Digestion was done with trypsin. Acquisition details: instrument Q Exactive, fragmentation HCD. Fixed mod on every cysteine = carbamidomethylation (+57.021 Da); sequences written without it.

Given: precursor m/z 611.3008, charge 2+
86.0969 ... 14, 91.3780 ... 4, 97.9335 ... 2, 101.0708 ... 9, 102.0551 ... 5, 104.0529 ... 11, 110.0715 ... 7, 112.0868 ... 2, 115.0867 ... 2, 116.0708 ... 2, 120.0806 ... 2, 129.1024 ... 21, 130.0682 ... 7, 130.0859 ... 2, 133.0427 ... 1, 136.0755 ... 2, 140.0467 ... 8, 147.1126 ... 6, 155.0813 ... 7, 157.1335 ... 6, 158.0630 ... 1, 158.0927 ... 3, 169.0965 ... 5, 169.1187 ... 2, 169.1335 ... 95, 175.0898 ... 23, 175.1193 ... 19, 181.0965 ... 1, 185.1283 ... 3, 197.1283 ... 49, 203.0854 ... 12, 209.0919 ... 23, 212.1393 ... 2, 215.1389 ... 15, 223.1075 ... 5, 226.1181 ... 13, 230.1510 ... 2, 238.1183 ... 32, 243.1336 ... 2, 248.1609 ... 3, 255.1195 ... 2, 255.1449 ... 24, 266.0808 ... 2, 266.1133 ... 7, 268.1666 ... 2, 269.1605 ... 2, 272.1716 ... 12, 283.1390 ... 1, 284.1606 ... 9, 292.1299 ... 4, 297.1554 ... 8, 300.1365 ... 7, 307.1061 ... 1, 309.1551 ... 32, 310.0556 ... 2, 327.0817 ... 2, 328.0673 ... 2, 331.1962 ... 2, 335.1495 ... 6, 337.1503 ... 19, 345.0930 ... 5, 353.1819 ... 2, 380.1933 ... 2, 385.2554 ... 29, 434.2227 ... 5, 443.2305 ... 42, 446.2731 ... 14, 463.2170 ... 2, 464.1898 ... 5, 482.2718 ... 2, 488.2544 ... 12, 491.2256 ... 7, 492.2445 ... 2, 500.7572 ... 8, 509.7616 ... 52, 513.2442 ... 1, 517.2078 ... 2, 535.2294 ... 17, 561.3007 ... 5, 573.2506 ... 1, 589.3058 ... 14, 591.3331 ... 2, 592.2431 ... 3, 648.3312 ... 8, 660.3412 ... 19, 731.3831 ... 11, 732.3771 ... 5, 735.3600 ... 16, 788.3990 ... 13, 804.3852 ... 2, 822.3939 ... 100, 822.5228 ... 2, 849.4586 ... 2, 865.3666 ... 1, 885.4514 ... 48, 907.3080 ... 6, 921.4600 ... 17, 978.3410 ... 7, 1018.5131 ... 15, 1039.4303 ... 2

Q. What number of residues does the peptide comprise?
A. Length: 15 residues.

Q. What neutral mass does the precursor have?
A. 1220.587 Da [(m/z − 1.00728) × 2].

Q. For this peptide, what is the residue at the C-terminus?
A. Arginine [R].

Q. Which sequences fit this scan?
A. [Gln->pyro-Glu]-QPGAPGAATGGAGAR
ID confidence: 0.98
Runners-up: none

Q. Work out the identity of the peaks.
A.
* 101.07 = imm Q
* 112.09 = imm R-NH3
* 158.09 = y1-NH3
* 175.12 = y1
* 181.10 = a2
* 209.09 = b2
* 226.12 = PGA internal
* 238.12 = a3
* 266.11 = b3
* 283.14 = GAPG internal
* 297.16 = APGA internal
* 309.16 = a4
* 337.15 = b4
* 380.19 = PGAPG internal
* 434.22 = y11-H2O^2
* 443.23 = y11^2
* 488.25 = y6
* 491.23 = b6
* 589.31 = y7
* 660.34 = y8
* 731.38 = y9
* 788.40 = y10
* 885.45 = y11
Looks chimeric with: MAPVSSSDSALR [z=2] - b2 203.09, b3 300.14, y4 446.27, y5 561.30, y6 648.33, y7 735.36, y8 822.39, y9 921.46, y10 1018.51